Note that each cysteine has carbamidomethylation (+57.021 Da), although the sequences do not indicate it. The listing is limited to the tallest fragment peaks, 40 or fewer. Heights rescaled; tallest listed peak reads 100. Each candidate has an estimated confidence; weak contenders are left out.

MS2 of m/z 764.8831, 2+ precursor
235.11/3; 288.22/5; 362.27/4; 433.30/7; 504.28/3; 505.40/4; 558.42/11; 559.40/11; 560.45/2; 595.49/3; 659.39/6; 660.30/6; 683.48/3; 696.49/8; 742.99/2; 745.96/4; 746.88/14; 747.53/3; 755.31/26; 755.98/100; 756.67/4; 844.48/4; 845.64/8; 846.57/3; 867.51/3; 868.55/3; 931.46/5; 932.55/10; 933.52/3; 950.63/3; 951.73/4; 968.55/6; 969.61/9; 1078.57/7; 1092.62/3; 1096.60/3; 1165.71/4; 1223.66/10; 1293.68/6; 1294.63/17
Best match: HPAMFVIQGDAGTGK, 99%
Cleavages seen: 7 of 14 | Protein: Uncharacterized protein YPL245W (YPL245W, Q12179) | Protein positions: 68-82 | Species: Saccharomyces cerevisiae | Order not fixed by the main ion series: F5-V6, I7-D10, G12-K15
What each peak is: y_4+ 362.27; y_5+ 433.30; y_11+ 1092.62; y_12+ 1223.66; y_13+ 1294.63; y_14++ 696.49; b_2+ 235.11; b_6+ 683.48; b_10+ 1096.60; b_10-H2O+ 1078.57; p-H2O++ 755.98

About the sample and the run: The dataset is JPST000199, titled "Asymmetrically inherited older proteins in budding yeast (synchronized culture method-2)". Source species: Saccharomyces cerevisiae. Experimental condition: run type: fraction series; material: daughter cells; time: one synchronized cell cycle from virgin G1 cells; fraction: 12. Peptides were generated by digestion with trypsin. Acquisition instrument: LTQ Orbitrap. Low-resolution MS/MS; allow 0.5 m/z on fragment masses.